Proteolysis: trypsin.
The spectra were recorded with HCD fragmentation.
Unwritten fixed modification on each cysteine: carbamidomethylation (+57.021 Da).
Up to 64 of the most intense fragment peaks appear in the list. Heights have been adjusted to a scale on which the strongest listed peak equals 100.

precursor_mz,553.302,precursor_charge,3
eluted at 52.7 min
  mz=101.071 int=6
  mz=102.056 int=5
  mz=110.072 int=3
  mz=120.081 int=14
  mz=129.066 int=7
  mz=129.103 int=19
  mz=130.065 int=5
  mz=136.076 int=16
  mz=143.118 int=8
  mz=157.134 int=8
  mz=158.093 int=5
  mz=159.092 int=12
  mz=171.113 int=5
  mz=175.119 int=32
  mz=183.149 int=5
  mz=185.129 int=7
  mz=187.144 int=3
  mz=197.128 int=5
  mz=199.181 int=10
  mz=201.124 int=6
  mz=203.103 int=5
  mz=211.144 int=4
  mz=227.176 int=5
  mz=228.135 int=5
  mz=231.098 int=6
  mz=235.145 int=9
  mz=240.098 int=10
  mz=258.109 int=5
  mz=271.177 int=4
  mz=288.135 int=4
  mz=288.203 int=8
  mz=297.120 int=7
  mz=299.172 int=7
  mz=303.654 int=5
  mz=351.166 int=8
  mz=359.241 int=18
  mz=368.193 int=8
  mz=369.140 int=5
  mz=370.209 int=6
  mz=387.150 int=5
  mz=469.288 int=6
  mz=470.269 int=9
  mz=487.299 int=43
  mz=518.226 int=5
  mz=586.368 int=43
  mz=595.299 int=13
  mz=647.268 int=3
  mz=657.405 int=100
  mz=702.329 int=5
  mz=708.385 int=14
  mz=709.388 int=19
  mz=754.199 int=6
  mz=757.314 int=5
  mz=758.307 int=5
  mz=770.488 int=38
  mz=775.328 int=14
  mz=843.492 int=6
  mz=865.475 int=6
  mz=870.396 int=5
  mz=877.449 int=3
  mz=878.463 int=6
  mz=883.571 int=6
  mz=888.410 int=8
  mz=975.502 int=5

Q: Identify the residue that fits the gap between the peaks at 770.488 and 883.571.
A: Peak-to-peak difference 113.083; matches leucine or isoleucine (L/I), residue mass 113.084.

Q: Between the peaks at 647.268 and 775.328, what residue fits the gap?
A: The match is glutamine (Q): gap 128.060, residue mass 128.059.

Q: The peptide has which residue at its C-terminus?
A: R = arginine.

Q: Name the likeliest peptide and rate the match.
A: WTTEEQLLAVQAIR
Certainty: 99%
Also possible: none

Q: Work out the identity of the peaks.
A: 657.41: y6, 586.37: y5, 487.30: y4, 770.49: y7, 175.12: y1, 359.24: y3, 775.33: b6, 159.09: imm W, 199.18: internal LL-28, 240.10: internal EQ-18, 470.27: y4-17, 288.20: y2, 157.13: internal LA-28, 888.41: b7, 143.12: internal AV-28, 185.13: internal LA, 299.17: internal AVQ, 883.57: y8, 370.21: internal AVQA, 101.07: imm Q, 469.29: y4-18, 231.10: internal TE, 203.10: internal TT, 757.31: b6-18, 171.11: internal AV, 387.15: internal EEQ, 228.14: internal VQ, 518.23: b4, 758.31: b6-17, 102.06: imm E, 158.09: y1-17, 870.40: b7-18, 258.11: internal EQ, 227.18: internal LL, 369.14: internal EEQ-18, 271.18: y2-17, 288.14: b2, 647.27: b5

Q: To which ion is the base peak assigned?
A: What appears at m/z 657.405 is y6, namely the last 6 residues (AVQAIR), charge 1+.

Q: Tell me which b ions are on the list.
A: b2, b4, b5, b6 and b7.